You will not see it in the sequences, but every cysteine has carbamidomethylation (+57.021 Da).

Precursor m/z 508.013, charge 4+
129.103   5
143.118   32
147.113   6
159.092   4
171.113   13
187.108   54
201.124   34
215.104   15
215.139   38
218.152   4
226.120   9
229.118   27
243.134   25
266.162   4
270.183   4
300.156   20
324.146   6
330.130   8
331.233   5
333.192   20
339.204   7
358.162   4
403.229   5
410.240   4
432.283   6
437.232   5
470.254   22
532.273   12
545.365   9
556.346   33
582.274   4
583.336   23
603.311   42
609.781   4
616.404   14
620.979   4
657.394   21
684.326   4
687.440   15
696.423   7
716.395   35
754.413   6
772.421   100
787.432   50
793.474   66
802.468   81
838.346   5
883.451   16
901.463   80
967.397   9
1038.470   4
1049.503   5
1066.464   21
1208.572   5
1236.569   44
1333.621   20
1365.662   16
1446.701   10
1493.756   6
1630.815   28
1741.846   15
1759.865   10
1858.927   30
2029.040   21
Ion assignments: y1 147.113, y2 333.192, y3 470.254, y4 583.336, y5 696.423, y6 793.474, y11 1365.662, y12 1493.756, y13 1630.815, y14 1759.865, y15 1858.927, b2 171.113, b3 270.183, b11 1236.569, b12 1333.621, b13 1446.701, y1-H2O 129.103, y14-H2O 1741.846, b11-H2O++ 609.781, a2 143.118, a11 1208.572, p 2029.040, LHW internal 437.232, immonium W 159.092
Leading candidate: GLVEHKPCEGEPLLHWK
Probability correct: 99%
Lower-ranked matches: none close
Modifications: only the fixed ones | Chemical formula: C92H141N25O25S | Calculated monoisotopic mass: 2028.0251 Da | Intensity explained: 33% | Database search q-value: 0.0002 | Stretches of unproven order: G1-L2, P7-E11

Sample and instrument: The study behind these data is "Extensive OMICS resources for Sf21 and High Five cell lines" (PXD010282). The study's record names Spodoptera frugiperda and Trichoplusia ni. Recorded for this sample: strain: High Five; material: cells; extract: tryptic peptides, high pH reversed-phase prefractionated; method: MaxQuant Andromeda peak list, HCD FTMS. The protease here was trypsin. Peaks come from MaxQuant's processed lists, in which most multiply charged fragments are given as 1+.